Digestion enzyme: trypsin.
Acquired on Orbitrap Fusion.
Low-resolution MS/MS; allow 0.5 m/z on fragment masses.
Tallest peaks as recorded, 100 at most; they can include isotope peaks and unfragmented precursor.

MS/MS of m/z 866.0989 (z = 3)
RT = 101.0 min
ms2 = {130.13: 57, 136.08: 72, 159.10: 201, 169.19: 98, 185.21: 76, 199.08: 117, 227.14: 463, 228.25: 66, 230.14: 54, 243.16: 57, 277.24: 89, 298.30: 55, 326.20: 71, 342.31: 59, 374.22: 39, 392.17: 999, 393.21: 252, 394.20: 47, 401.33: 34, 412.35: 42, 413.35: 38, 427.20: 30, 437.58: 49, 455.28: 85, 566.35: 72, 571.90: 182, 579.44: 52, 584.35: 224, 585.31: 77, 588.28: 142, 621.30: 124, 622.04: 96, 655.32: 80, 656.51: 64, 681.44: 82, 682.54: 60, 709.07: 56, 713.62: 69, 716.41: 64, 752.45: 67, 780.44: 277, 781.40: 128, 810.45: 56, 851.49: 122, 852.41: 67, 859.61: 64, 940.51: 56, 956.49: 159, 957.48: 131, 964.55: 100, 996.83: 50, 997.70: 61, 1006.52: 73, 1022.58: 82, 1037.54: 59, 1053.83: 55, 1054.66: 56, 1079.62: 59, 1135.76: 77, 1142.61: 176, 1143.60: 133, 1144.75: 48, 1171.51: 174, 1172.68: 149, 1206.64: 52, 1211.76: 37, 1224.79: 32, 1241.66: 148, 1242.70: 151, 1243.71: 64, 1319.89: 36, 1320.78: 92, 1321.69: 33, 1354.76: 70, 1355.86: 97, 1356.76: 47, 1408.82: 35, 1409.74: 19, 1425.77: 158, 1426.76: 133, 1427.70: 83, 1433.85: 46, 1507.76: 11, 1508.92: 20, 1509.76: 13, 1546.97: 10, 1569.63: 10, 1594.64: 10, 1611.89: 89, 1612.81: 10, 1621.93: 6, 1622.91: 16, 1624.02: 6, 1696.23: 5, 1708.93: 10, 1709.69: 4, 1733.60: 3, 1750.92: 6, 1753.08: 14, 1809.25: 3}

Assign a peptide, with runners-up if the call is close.
GLIKNEDGEWVLAPVEEEPVPEF
Chance of being right: 0.99

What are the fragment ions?
392.17	y3
588.28	y5
1171.51	y10
1242.70	y11
412.35	b4
655.32	b6
956.49	b9
1142.61	b10
571.90	b10^2
1241.66	b11
621.30	b11^2
1354.76	b12
1425.77	b13
713.62	b13^2
1621.93	b15
1750.92	b16
940.51	b17^2
1053.83	b19^2
277.24	y2-18
374.22	y3-18
752.45	b7-18
810.45	b8-17
1408.82	b13-17
159.10	immonium W
393.21	y3 13C
1143.60	b10 13C
1172.68	y10 13C
1243.71	y11 13C
1409.74	b13-17 13C
1426.76	b13 13C